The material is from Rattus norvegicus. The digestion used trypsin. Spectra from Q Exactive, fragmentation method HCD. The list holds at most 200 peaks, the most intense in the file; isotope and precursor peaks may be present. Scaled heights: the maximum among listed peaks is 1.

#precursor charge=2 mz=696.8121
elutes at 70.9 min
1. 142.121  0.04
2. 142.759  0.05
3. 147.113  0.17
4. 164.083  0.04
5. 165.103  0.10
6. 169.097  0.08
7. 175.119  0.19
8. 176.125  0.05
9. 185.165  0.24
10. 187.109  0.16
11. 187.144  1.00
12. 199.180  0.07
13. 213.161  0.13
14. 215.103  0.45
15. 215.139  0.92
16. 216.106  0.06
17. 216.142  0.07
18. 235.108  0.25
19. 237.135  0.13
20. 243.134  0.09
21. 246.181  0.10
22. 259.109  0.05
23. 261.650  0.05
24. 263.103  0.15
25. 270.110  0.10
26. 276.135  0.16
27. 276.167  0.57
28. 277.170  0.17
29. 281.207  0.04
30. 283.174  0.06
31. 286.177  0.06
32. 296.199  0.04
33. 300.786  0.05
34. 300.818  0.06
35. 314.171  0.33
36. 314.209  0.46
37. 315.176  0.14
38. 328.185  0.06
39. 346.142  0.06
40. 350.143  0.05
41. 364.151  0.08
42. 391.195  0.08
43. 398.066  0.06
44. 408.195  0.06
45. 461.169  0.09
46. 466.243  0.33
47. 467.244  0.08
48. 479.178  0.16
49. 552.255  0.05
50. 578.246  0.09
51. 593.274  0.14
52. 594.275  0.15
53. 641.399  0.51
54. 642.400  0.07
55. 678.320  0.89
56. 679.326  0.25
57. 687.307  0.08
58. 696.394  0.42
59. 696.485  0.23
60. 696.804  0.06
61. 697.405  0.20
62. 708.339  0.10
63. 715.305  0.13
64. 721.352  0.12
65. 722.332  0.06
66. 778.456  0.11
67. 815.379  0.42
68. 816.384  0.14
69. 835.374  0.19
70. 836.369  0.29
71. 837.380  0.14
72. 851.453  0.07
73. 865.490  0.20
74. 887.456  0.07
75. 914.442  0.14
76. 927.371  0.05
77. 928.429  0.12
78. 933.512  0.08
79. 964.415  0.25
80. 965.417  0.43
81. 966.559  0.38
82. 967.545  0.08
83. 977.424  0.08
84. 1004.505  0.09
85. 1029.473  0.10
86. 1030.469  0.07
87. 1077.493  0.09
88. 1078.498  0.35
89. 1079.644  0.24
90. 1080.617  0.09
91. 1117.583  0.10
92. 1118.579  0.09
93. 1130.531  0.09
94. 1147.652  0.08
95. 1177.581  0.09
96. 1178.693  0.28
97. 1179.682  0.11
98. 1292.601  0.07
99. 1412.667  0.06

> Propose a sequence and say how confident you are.
1) N[+0.9840]FTDVHPDYGAR - 0.98

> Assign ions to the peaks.
175.119 is y1, 176.125 is y1 M+1, 235.108 is a2, 263.103 is b2, 346.142 is b3-H2O, 364.151 is b3, 408.195 is y7²⁺, 461.169 is b4-H2O, 466.243 is y4, 467.244 is y4 M+1, 479.178 is b4, 578.246 is b5, 678.320 is y6, 679.326 is y6 M+1, 687.307 is a6, 715.305 is b6, 815.379 is y7, 816.384 is y7 M+1, 914.442 is y8, 1029.473 is y9, 1030.469 is y9 M+1, 1130.531 is y10

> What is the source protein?
Catalase (Cat, P04762), residues 481 to 492.